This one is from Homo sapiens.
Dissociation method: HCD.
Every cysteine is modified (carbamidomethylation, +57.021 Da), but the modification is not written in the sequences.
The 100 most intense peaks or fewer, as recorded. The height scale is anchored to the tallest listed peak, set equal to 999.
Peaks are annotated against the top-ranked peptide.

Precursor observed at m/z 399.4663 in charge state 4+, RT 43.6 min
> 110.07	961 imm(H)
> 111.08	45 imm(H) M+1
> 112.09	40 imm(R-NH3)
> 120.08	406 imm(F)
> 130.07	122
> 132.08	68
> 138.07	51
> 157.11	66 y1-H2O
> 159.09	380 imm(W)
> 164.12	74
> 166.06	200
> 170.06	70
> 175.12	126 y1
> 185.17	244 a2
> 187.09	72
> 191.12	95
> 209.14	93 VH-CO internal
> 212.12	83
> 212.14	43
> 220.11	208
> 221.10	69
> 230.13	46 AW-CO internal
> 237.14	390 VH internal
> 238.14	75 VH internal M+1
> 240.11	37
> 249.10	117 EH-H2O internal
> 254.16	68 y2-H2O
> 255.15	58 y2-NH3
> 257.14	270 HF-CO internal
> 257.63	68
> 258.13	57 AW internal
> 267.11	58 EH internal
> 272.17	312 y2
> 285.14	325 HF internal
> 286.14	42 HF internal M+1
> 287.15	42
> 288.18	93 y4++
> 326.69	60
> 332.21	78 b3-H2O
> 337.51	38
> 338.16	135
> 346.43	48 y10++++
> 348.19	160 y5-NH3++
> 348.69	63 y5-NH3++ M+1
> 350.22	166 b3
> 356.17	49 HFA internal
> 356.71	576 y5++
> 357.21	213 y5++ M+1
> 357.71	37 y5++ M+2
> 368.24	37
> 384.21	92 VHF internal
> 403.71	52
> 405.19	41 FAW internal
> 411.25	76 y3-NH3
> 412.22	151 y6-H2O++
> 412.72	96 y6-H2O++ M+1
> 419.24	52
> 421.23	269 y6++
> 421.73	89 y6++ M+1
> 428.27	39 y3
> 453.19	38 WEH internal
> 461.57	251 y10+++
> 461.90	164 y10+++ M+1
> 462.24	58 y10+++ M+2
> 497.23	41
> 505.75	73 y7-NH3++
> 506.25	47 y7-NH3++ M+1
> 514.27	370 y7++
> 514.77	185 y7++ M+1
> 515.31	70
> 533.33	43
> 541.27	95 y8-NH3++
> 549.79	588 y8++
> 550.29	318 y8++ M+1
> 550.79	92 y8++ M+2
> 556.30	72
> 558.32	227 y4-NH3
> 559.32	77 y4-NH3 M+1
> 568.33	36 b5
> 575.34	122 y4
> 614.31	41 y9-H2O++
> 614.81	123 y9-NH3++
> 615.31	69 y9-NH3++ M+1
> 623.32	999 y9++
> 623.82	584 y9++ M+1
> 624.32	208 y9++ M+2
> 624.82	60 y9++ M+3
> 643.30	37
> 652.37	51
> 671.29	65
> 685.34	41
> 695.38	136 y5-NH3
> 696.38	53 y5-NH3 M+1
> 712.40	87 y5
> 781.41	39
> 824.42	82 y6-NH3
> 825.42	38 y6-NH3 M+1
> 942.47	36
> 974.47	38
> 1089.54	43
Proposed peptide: LVHFAWEHFRPR, probability 99%
PTMs: none; Molecular formula: C77H107N23O15; Precursor error: +2.8 ppm; Intensity explained: 84%; Source protein: Opioid growth factor receptor (OGFR, Q9NZT2); Location: 270-281; Taxon: Homo sapiens; Observed mass: 1593.836 Da; Order not shown by the fragments: L1-V2